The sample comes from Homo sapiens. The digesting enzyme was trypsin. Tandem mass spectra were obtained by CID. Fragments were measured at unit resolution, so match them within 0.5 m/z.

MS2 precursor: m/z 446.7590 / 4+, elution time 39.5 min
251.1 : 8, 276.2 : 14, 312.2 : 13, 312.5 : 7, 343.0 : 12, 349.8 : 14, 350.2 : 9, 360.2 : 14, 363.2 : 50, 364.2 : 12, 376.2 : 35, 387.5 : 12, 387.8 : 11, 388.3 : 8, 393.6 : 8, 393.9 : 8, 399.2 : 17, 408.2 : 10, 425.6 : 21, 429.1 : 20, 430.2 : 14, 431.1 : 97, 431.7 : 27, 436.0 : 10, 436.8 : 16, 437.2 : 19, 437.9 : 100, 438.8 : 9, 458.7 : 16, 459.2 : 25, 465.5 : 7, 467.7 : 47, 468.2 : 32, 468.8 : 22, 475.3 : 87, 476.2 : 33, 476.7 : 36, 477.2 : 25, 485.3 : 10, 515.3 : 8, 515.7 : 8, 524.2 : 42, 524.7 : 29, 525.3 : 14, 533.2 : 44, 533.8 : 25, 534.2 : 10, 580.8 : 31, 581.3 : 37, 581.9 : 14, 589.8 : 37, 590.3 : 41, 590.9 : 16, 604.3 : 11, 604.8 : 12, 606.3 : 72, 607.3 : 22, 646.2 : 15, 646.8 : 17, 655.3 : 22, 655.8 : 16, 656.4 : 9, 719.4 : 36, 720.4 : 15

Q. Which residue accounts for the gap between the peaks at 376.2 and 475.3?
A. The interval measures 99.1 and matches valine (V), residue mass 99.1.

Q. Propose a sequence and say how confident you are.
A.
1) [TMTpro]-AVMLLHTHTITSR	secure, 99%

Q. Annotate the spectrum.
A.
mz,ion
363.2,y3
364.2,y3 M+1
376.2,b1
393.6,y10+++
408.2,y7++
459.2,y4-NH3
475.3,b2
476.2,y4
476.7,y8++
485.3,b6++
533.2,y9++
590.3,y10++
604.3,b8++
606.3,b3
607.3,b3 M+1
655.3,y11++ or b9++
719.4,b4
720.4,b4 M+1

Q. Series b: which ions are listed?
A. b1, b2, b3, b4, b6 and b8.

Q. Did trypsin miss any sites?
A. No site was missed.

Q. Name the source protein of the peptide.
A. Stalled ribosome sensor GCN1 (GCN1, Q92616), residues 950 to 962.